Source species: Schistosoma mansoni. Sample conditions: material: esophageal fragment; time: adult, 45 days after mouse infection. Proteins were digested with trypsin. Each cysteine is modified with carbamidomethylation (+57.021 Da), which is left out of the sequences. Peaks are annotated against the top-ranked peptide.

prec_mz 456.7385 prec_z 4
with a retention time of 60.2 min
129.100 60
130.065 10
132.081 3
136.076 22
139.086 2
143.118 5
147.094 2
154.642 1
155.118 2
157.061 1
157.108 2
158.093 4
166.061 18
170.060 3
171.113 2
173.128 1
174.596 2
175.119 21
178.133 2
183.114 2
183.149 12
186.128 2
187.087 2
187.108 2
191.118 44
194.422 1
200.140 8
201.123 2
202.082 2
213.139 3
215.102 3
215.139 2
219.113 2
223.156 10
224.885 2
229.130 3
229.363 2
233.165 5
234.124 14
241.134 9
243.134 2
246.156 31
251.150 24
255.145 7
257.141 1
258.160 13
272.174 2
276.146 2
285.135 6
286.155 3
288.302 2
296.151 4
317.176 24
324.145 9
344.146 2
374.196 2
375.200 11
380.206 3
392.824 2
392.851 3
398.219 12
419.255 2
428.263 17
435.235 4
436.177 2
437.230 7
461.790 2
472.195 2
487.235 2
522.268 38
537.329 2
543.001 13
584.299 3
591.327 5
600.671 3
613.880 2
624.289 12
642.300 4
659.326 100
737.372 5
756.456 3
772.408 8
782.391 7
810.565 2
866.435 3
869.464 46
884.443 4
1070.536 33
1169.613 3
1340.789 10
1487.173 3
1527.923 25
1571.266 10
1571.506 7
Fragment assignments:
y1 +R	175.119
y2 +A	246.156
y3 +E	375.200
y4 +F	522.268
y5 +H	659.326
y6 +L	772.408
y7 +P	869.464
y7²⁺	435.235
y9 +SN	1070.536
y10 +V	1169.613
b2 +AF	219.113
y1-H2O	157.108
y1-NH3	158.093
y2-NH3	229.130
y5-NH3	642.300
a2	191.118
internal VS	187.108
internal SN	202.082
internal IH-CO	223.156
internal IH	251.150
internal HF-CO	257.141
internal WV-CO	258.160
internal HF	285.135
internal WV	286.155
internal HW-CO	296.151
internal HW	324.145
internal FIH	398.219
internal IHW	437.230
internal FIHW	584.299
Peptide call: AFIHWVSNPLHFEAR, almost certain
Formula: C87H122N24O20
Calculated mass: 1822.9267 Da
Mass error: -1.0 ppm
Matched intensity: 53%
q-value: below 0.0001
Measured neutral mass: 1822.925 Da
Order not shown by the fragments: A1-F2, I3-W5, S7-N8